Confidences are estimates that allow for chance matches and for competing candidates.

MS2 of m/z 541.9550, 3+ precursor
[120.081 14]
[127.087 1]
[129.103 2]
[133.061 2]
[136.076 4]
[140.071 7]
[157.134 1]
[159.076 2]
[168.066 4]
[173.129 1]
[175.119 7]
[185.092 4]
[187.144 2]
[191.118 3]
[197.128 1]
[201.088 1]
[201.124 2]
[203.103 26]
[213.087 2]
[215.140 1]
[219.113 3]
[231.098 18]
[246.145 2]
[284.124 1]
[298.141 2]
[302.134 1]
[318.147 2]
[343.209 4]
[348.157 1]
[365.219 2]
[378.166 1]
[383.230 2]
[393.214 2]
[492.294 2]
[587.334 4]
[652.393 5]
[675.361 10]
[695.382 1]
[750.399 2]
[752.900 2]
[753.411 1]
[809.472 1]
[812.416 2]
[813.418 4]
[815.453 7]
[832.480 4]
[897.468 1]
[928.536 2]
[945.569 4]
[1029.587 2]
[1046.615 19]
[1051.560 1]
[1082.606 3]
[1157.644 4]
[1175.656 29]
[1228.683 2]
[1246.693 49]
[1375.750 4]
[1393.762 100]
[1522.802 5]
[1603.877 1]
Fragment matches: 175.119: y1 +R, 343.209: y3 +PA, 832.480: y7, 945.569: y8 +L, 1046.615: y9 +T, 1175.656: y10 +E, 1246.693: y11 +A, 1393.762: y12 +F, 1522.802: y13 +E, 231.098: b2 +TE, 378.166: b3 +F, 652.393: y6-NH3, 815.453: y7-NH3, 928.536: y8-NH3, 1029.587: y9-NH3, 1157.644: y10-H2O, 1228.683: y11-H2O, 1375.750: y12-H2O, 752.900: y13-H2O(2+), 213.087: b2-H2O, 203.103: a2, 187.144: int. TL-CO, 191.118: int. FA-CO, 197.128: int. TL-H2O, 201.088: int. AE, 215.140: int. TL, 219.113: int. FA, 284.124: int. AET-H2O, 302.134: int. AET, 348.157: int. EFA, 120.081: imm. F, 136.076: imm. Y
ID: TEFAETLYGLRPAR
How sure: 0.99
Chemical formula: C73H114N20O22; Explained intensity: 82%; Cleavages seen: 9 of 13; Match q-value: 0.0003; Protein: Autoinducer 2 import ATP-binding protein LsrA (lsrA, A0A7H8UP73); Residues: 296-309; Species: Enterobacter cloacae; Order not shown by the fragments: Y8-R11, P12-A13

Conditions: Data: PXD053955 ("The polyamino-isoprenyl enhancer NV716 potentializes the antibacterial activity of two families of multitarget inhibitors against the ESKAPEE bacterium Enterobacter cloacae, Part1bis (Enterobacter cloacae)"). Species sampled: Enterobacter cloacae. The sample: strain: ATCC 23355; material: cell lysate; extract: streptavidin enrichment of click-labelled proteins. The protease here was trypsin. MS instrument: Q Exactive Plus. Where isotope peaks gave a fragment's charge, it was converted to its singly charged m/z.